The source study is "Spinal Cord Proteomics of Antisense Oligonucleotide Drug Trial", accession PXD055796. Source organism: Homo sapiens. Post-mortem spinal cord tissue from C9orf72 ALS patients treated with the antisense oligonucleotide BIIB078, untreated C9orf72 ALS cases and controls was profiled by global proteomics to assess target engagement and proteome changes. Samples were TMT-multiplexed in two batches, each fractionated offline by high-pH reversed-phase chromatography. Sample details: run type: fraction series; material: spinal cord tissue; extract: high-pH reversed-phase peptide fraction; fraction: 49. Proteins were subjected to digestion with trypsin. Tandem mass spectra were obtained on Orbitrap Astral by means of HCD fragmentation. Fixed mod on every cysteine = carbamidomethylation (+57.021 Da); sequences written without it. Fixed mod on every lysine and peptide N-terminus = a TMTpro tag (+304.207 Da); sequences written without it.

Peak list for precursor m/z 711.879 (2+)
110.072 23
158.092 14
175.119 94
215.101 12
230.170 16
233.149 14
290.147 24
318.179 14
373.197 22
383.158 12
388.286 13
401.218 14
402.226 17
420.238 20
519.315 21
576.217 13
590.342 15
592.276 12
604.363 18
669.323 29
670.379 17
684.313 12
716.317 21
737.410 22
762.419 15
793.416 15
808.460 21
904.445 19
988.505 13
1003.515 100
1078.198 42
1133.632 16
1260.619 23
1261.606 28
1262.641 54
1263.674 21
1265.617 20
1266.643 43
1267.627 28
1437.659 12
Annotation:
mz,ion
158.092,y1-NH3
175.119,y1
215.101,int VD
290.147,y2
318.179,int VAF
420.238,b1
519.315,b2
590.342,b3
669.323,y6-NH3
737.410,b4
808.460,b5
904.445,y8
1003.515,y9
1133.632,b8
Candidates, best first:
* DVAFAPEVDR - 99%
Elemental formula: C57[13C]7H100N14[15N]2O20
Backbone bonds with an ion: 7 of 9
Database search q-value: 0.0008
Protein match: Nesprin-1 (SYNE1, Q8NF91)
Precursor neutral mass: 1421.743 Da